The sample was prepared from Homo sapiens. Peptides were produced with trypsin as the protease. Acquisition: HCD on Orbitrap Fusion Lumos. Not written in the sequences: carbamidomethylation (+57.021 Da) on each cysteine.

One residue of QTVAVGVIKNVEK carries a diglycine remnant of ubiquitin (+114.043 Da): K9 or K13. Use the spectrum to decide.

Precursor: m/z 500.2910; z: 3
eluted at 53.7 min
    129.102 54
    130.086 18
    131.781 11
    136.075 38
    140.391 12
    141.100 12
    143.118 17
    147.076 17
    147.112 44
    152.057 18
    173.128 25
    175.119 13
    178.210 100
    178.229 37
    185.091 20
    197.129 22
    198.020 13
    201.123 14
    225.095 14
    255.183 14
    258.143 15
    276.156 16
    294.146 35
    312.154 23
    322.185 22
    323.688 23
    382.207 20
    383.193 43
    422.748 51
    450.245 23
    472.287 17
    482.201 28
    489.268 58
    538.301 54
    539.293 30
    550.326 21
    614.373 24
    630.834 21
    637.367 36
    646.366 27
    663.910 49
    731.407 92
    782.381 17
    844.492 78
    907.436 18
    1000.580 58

The modification resides on K9; written in full, QTVAVGVIK[GG]NVEK. There is a fit between y1 at 147.112 and y2 at 276.156 and K9, and none between y1 at 147.112 and y2 at 276.156 and K13.

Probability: 99%
Peak annotations: y5 (731.407), y6 (844.492), y4 (489.268), y8 (1000.580), y1-H2O (129.102), b6-H2O (538.301), y6++ (422.748), y1 (147.112), b4-NH3 (383.193), b7-H2O (637.367), int(TV-CO) (173.128), b3-NH3 (312.154), y9++ (550.326), b4-H2O (382.207), y1-NH3 (130.086), y7++ (472.287), y2 (276.156), y2-H2O (258.143), int(TV) (201.123)